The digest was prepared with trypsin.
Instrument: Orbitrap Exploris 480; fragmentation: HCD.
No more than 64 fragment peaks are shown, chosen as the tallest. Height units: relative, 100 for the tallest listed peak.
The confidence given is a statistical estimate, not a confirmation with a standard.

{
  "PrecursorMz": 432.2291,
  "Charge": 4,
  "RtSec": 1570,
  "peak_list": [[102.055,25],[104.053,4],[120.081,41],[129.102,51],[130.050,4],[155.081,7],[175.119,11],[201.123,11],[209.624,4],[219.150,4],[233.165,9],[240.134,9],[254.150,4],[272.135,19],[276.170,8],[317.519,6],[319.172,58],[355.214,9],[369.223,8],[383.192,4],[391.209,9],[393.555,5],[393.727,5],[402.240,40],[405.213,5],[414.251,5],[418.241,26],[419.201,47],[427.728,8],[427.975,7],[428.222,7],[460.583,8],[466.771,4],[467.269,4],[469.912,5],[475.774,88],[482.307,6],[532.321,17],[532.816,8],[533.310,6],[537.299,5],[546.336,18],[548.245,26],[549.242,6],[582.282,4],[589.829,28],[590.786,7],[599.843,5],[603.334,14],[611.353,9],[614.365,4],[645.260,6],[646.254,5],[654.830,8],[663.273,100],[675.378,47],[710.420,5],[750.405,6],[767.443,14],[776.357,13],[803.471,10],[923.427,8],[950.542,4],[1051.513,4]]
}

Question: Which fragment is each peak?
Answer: 175.119: y1 | 319.172: y3 | 418.241: y4 | 209.624: y4^2+ | 546.336: y5 | 675.378: y6 | 803.471: y7 | 402.240: y7^2+ | 950.542: y8 | 475.774: y8^2+ | 317.519: y8^3+ | 532.321: y9^2+ | 355.214: y9^3+ | 589.829: y10^2+ | 393.555: y10^3+ | 272.135: b2 | 419.201: b3 | 548.245: b4 | 663.273: b5 | 776.357: b6 | 923.427: b7 | 1051.513: b8 | 590.786: b9^2+ | 654.830: b10^2+ | 469.912: b11^3+ | 393.727: y7-NH3^2+ | 466.771: y8-H2O^2+ | 645.260: b5-H2O | 646.254: b5-NH3 | 391.209: a3 | 427.728: p-H2O^4+ | 427.975: p-NH3^4+ | 276.170: FK internal | 405.213: FKE internal | 533.310: FKEK internal | 102.055: immonium E | 120.081: immonium F | 428.222: p-NH3^4+ isotope | 467.269: y8-H2O^2+ isotope

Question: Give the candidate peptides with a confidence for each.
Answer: RDFEDIFKEKVGSR
P(correct): 0.99

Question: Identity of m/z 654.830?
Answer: Assignment for m/z 654.830: b10^2+, i.e. the first 10 residues (RDFEDIFKEK), charge 2+.